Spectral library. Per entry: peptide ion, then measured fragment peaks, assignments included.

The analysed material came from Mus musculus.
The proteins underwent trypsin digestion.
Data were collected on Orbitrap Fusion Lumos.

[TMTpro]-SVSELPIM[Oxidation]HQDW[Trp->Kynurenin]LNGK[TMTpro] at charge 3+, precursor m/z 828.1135
peak 110.071 16 (immonium H)
peak 175.120 10
peak 230.169 10
peak 233.179 8
peak 266.125 4
peak 305.213 9 (tag ion)
peak 317.177 7
peak 388.287 4
peak 392.245 5 (b1)
peak 418.201 4
peak 446.219 7
peak 451.318 22 (y1)
peak 459.265 4
peak 491.313 4 (b2)
peak 504.307 6
peak 508.341 17 (y2)
peak 568.305 4
peak 578.345 4 (b3)
peak 588.379 8
peak 617.393 4
peak 619.245 12
peak 622.382 23 (y3)
peak 636.273 7
peak 666.867 4
peak 695.364 3
peak 707.388 33 (b4)
peak 735.466 10 (y4)
peak 746.435 18
peak 756.413 7
peak 819.362 3
peak 822.779 3
peak 832.436 4
peak 842.935 8
peak 856.416 6
peak 893.502 7
peak 908.511 4 (y5-17)
peak 917.527 5 (b6)
peak 925.540 6 (y5)
peak 1002.609 3 (a7)
peak 1007.540 8
peak 1030.608 13 (b7)
peak 1040.565 15 (y6)
peak 1113.643 7 (b8-64)
peak 1135.600 9
peak 1168.620 7 (y7)
peak 1177.644 6 (b8)
peak 1192.693 4
peak 1277.459 10
peak 1305.680 4 (y8)
peak 1378.766 4 (b10-64)
peak 1424.529 4
peak 1481.584 7
peak 1484.568 4
peak 1494.577 14
peak 1495.780 3
peak 1498.588 25
peak 1558.793 7
peak 1637.908 24
peak 1655.712 100
peak 2258.192 4
peak 2306.235 13
peak 2322.188 3
peak 2401.302 4
peak 2419.322 17
Conf.: 0.90

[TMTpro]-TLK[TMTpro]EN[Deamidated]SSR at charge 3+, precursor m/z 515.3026
peak 110.071 55
peak 112.087 10 (immonium R-17)
peak 116.071 12
peak 120.081 12
peak 136.076 13
peak 158.092 23 (y1-17)
peak 173.104 12
peak 175.119 81 (y1)
peak 207.643 24
peak 221.640 11
peak 230.170 46
peak 232.177 13
peak 262.151 29 (y2)
peak 271.691 10
peak 272.172 22
peak 305.214 47 (tag ion)
peak 323.225 50
peak 333.238 17
peak 349.183 100 (y3)
peak 362.236 18
peak 388.288 23
peak 406.206 16
peak 406.262 13 (b1)
peak 442.273 22
peak 451.320 33
peak 464.209 16 (y4)
peak 464.282 19
peak 476.327 12 (b3^2)
peak 477.263 17
peak 482.313 9
peak 483.780 9
peak 483.815 35
peak 505.272 19
peak 505.750 9
peak 509.632 14 (precursor-17^3)
peak 540.850 14 (b4^2)
peak 564.296 18
peak 668.336 85
peak 691.880 26
peak 745.839 10
peak 781.421 21
peak 811.510 10
peak 855.462 18
peak 870.486 15
peak 874.507 16
peak 926.494 11
peak 930.513 19
peak 930.571 13
peak 931.512 57
peak 1157.605 10
peak 1195.720 41 (b5)
peak 1214.628 13
peak 1221.627 13
peak 1223.621 33
peak 1229.645 33
peak 1231.648 51
peak 1233.658 99
peak 1239.688 10
peak 1252.621 12
peak 1257.636 11
peak 1261.652 14
peak 1314.736 18
peak 1369.758 19
peak 1383.761 61
Conf.: 0.99

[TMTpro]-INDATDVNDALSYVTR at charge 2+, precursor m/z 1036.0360
peak 110.231 3
peak 120.628 4
peak 122.919 4
peak 149.205 5
peak 149.223 7
peak 149.233 4
peak 149.322 4
peak 149.359 4
peak 153.824 4
peak 154.152 4
peak 164.792 5
peak 165.111 4
peak 175.119 20 (y1)
peak 191.210 5
peak 220.721 4
peak 230.170 12
peak 276.166 6 (y2)
peak 305.214 21 (tag ion)
peak 390.303 24 (a1)
peak 398.118 5
peak 418.298 36 (b1)
peak 517.281 5
peak 532.344 9 (b2)
peak 579.295 5
peak 583.130 6
peak 647.369 27 (b3)
peak 680.234 6
peak 718.406 17 (b4)
peak 809.451 100 (y7)
peak 892.490 7
peak 924.479 9 (y8)
peak 934.481 30 (b6)
peak 1001.335 6
peak 1027.525 17 (precursor-17^2)
peak 1033.546 6 (b7)
peak 1038.517 13 (y9)
peak 1072.452 6
peak 1137.589 61 (y10)
peak 1252.616 8 (y11)
peak 1262.620 10 (b9)
peak 1406.704 6 (y13-18)
peak 1424.698 45 (y13)
peak 1653.776 25 (y15)
peak 1842.921 7
peak 1893.906 9
peak 1897.906 8
peak 1898.931 17
peak 1910.925 27
Conf.: 0.99

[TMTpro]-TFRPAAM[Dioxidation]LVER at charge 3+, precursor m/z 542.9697
peak 110.071 8
peak 112.086 12 (immonium R-17)
peak 115.086 7
peak 116.070 10
peak 120.081 21 (immonium F)
peak 136.075 6
peak 157.641 5
peak 158.092 8 (y1-17)
peak 163.117 5
peak 169.096 7
peak 175.118 80 (y1)
peak 181.053 5
peak 230.169 6
peak 261.446 5
peak 269.123 8
peak 287.132 7 (y2-17)
peak 287.148 12
peak 305.213 19 (tag ion)
peak 310.451 5
peak 323.223 9
peak 341.217 6
peak 375.715 6
peak 388.250 7
peak 388.286 8
peak 404.282 6
peak 406.260 29 (b1)
peak 451.318 11
peak 453.212 20
peak 459.310 5
peak 503.348 6
peak 515.322 10
peak 528.629 6
peak 537.297 9 (precursor-17^3)
peak 570.352 6
peak 598.838 11
peak 617.936 7
peak 662.370 8 (b9^2)
peak 679.339 10 (y5)
peak 692.402 16 (b3-17)
peak 709.429 21 (b3)
peak 733.381 19
peak 808.446 5
peak 821.414 12 (y7)
peak 902.439 7
peak 918.465 79 (y8)
peak 1057.540 6 (y9-17)
peak 1111.583 18 (b7)
peak 1197.673 23
peak 1205.606 9
peak 1224.665 14 (b8)
peak 1268.661 7
peak 1293.633 9
peak 1295.734 6
peak 1296.648 8
peak 1324.734 23
peak 1388.725 6
peak 1397.733 9
peak 1397.907 6
peak 1424.761 6
peak 1449.726 20
peak 1453.768 41
peak 1466.752 100
peak 1495.755 10
peak 1529.589 6
Conf.: 0.90